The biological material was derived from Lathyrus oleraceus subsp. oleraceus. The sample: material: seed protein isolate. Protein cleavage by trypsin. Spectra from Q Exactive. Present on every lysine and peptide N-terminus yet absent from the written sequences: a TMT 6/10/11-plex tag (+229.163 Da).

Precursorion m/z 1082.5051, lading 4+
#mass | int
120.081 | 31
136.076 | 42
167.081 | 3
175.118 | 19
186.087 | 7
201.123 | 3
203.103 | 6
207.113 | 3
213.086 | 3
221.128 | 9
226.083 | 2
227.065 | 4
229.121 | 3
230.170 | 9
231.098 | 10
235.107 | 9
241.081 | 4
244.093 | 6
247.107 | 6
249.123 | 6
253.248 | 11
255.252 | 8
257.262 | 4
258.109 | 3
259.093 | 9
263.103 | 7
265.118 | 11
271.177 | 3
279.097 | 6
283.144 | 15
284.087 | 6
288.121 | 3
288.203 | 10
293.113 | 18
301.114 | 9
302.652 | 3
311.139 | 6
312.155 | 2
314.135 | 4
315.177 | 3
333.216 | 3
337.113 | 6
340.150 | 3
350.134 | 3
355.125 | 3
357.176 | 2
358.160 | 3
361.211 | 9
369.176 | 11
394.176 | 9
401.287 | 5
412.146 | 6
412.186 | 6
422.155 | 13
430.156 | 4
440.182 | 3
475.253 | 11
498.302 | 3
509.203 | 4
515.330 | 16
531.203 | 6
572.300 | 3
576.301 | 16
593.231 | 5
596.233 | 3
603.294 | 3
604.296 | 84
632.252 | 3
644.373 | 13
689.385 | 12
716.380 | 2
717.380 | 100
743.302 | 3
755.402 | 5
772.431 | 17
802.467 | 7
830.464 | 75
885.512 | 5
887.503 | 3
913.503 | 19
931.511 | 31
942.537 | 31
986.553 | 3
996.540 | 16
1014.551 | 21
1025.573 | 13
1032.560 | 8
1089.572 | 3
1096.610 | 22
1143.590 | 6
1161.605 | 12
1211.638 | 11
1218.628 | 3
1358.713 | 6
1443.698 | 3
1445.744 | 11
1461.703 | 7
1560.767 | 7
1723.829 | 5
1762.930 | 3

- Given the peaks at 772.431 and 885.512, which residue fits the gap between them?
  The step is 113.081; leucine or isoleucine (L/I) has residue mass 113.084 and matches it.

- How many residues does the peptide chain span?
  Number of residues: 34.

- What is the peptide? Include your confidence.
  MNELLTTEGQDFYTFYEEVYDSFDAM[Oxidation]GLQENLLR
Assignment confidence: high

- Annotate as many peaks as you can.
  120.081 imm F | 136.076 imm Y | 175.118 y1 | 186.087 internal GQ | 203.103 internal TT | 207.113 internal SF-CO | 213.086 internal TE-H2O | 221.128 internal TF-CO | 226.083 internal NE-H2O | 230.170 cleaved tag | 231.098 internal TE | 235.107 internal SF | 241.081 internal EE-H2O | 244.093 internal NE | 247.107 internal YT-H2O | 249.123 internal TF | 258.109 internal QE | 259.093 internal EE | 263.103 internal DF | 265.118 internal YT | 271.177 y2-NH3 | 279.097 internal YD | 283.144 internal FY-CO | 288.121 internal TEG | 288.203 y2 | 293.113 internal YE | 301.114 internal GQD | 311.139 internal FY | 333.216 a1 | 340.150 internal EEV-H2O | 350.134 internal DSF | 357.176 internal NEL | 358.160 internal EEV | 361.211 b1 | 394.176 internal FYT-H2O | 401.287 y3 | 412.186 internal FYT | 422.155 internal YEE | 430.156 internal EGQD | 440.182 internal FYE | 475.253 b2 | 498.302 y4-NH3 | 515.330 y4 | 572.300 y10-NH3(2+) | 576.301 a3 | 604.296 b3 | 644.373 y5 | 689.385 a4 | 717.380 b4 | 755.402 y6-NH3 | 772.431 y6 | 802.467 a5 | 830.464 b5 | 885.512 y7 | 913.503 b6-H2O | 931.511 b6 | 942.537 y8 | 1014.551 b7-H2O | 1025.573 y9-CH4SO | 1032.560 b7 | 1089.572 y9 | 1096.610 y10-CH4SO | 1143.590 b8-H2O | 1161.605 b8 | 1211.638 y11-CH4SO | 1218.628 b9 | 1358.713 y12-CH4SO | 1443.698 b11-H2O | 1445.744 y13-CH4SO | 1461.703 b11 | 1560.767 y14-CH4SO | 1723.829 y15-CH4SO